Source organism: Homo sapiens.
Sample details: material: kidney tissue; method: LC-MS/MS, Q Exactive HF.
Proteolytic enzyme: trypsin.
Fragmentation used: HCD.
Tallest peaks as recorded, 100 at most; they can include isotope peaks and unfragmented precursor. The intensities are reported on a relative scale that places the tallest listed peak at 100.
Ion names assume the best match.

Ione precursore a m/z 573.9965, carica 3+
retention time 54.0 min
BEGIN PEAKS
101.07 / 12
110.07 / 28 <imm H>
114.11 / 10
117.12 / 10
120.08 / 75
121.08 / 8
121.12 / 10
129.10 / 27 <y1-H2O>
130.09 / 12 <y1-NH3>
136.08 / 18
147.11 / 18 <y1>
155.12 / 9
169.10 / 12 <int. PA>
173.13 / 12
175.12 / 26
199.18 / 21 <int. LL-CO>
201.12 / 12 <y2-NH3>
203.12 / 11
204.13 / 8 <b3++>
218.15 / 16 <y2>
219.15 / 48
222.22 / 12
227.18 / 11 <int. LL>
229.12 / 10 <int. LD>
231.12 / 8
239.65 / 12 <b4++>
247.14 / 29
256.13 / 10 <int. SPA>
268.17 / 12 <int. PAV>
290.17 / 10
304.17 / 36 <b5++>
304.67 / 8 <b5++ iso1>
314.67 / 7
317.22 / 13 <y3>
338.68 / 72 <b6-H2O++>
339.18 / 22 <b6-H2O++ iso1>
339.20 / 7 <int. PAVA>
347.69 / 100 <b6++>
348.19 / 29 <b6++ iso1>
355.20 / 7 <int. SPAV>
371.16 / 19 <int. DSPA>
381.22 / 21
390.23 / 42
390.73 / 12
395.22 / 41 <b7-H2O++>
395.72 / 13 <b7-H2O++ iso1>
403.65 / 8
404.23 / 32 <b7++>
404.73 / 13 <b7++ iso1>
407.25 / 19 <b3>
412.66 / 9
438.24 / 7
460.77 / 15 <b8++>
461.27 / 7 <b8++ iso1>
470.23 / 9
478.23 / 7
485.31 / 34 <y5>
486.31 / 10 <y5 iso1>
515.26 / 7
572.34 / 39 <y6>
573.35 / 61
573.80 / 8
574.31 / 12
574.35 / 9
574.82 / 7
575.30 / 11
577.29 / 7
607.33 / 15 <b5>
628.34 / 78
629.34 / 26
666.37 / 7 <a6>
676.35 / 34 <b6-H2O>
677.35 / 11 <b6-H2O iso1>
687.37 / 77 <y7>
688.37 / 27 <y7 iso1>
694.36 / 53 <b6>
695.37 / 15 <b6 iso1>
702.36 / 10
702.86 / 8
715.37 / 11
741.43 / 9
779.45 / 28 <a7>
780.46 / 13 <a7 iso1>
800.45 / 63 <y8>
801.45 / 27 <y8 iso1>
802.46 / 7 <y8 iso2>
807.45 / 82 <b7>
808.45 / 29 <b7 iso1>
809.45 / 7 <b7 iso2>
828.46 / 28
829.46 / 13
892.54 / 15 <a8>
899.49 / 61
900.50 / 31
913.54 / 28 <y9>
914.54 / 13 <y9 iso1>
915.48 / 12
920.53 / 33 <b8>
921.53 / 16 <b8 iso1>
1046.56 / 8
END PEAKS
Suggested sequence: RIHAESLLLDSPAVAK [0.99]
Molecular formula: C76H130N22O23; Theoretical neutral mass: 1718.9679 Da; Error: -0.1 ppm; Intensity explained: 61%